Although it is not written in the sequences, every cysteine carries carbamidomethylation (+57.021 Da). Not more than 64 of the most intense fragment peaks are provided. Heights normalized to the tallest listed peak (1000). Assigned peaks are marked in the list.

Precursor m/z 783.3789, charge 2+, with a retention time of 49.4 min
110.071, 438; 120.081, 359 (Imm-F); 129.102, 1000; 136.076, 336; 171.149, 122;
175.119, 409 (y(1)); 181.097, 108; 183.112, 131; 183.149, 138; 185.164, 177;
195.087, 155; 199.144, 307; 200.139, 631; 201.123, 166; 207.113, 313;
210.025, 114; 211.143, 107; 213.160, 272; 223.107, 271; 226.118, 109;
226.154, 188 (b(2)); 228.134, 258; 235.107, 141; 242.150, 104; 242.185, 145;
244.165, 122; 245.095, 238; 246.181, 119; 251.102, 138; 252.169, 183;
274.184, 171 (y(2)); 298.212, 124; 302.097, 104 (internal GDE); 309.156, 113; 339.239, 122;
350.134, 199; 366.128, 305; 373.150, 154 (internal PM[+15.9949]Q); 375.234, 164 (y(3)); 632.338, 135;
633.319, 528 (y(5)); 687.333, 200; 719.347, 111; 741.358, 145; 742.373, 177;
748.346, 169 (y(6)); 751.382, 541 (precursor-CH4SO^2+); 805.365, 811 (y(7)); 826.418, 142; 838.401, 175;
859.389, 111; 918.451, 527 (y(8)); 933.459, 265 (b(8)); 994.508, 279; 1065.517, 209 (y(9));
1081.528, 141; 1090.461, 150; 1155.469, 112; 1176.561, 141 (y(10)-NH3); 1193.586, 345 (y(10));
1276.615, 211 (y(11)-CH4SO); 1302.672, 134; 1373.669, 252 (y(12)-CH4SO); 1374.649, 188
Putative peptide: KPM[+15.9949]QFLGDEETVR
Estimated probability: 90%
Alternative assignments: KP[+15.9949]MQFLGDEETVR, probability 10%
Positional isomers that this scan does not fully resolve.
Error: -7.8 ppm
Share of listed intensity explained: 37%
Peptide ends: one end was not made by the enzyme

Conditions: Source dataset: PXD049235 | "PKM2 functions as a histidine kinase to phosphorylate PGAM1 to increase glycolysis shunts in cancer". The sample comes from Homo sapiens. Experimental condition: strain: A549; material: cells; extract: PGAM1 immunoprecipitate, in-gel digest. Digestion enzyme: trypsin. The spectra come from Q Exactive HF, and fragmentation was by HCD.